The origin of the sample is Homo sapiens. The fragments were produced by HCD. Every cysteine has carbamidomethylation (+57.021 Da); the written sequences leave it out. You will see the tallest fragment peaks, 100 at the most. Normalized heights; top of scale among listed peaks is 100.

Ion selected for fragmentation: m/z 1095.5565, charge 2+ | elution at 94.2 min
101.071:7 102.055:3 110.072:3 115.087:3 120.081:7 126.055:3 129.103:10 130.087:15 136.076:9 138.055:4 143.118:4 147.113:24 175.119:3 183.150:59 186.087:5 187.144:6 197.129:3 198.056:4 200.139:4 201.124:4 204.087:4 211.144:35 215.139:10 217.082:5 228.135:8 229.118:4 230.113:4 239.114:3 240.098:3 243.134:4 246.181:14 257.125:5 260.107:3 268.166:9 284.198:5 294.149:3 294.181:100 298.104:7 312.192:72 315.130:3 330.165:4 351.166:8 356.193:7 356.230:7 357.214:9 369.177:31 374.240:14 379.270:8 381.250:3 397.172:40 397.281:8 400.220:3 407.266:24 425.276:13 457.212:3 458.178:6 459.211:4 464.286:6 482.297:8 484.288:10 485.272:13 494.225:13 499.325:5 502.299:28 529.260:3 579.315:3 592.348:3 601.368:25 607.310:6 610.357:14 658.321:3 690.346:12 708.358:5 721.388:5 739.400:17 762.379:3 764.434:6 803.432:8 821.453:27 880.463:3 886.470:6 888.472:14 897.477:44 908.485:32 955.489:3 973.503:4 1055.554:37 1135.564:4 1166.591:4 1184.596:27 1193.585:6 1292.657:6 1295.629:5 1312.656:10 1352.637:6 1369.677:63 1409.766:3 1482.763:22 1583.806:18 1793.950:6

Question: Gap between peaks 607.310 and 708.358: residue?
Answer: A residue mass of 101.048, that of threonine (T), matches the observed gap of 101.048.

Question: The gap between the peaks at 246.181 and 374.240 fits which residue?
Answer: Observed difference: 128.059. Matching residue: glutamine (Q). Residue mass: 128.059.

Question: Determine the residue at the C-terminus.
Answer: Lysine, symbol K.

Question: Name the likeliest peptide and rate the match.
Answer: (pyro)-QDAVPLTLGQEFSGYVQQVK
Probability correct: 99%
Not ruled out: none in contention

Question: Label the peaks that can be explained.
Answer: imm. Q (101.071) | imm. E (102.055) | imm. F (120.081) | y1-H2O (129.103) | y1-NH3 (130.087) | imm. Y (136.076) | y1 (147.113) | PL-CO internal (183.150) | GQ internal (186.087) | LT-CO internal (187.144) | VP internal (197.129) | VQ-CO internal (200.139) | PL internal (211.144) | LT internal (215.139) | VQ internal (228.135) | y2 (246.181) | QQ internal (257.125) | AVP internal (268.166) | PLT-H2O internal (294.181) | b3 (298.104) | PLT internal (312.192) | GQE internal (315.130) | VQQ internal (356.193) | y3-H2O (356.230) | y3-NH3 (357.214) | a4 (369.177) | y3 (374.240) | AVPL internal (381.250) | b4 (397.172) | TLGQ internal (400.220) | PLTL internal (425.276) | PLTLG internal (482.297) | y4-H2O (484.288) | y4-NH3 (485.272) | b5 (494.225) | y4 (502.299) | a6 (579.315) | y5 (601.368) | b6 (607.310) | PLTLGQ internal (610.357) | b7-H2O (690.346) | b7 (708.358) | y6 (764.434) | b8-H2O (803.432) | y16-H2O++ (888.472) | y16++ (897.477) | y8 (908.485) | y9 (1055.554) | b11 (1135.564) | y10-H2O (1166.591) | y10 (1184.596) | y11-NH3 (1295.629) | y11 (1312.656) | b13-NH3 (1352.637) | b13 (1369.677) | y13 (1482.763) | y14 (1583.806) | y16 (1793.950)

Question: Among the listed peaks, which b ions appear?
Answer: b3, b4, b5, b6, b7, b11 and b13.

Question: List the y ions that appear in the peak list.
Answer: y1, y2, y3, y4, y5, y6, y8, y9, y10, y11, y13, y14 and y16.

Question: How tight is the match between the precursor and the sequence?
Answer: Calculation gives m/z 1095.5575, hence an error of -0.9 ppm.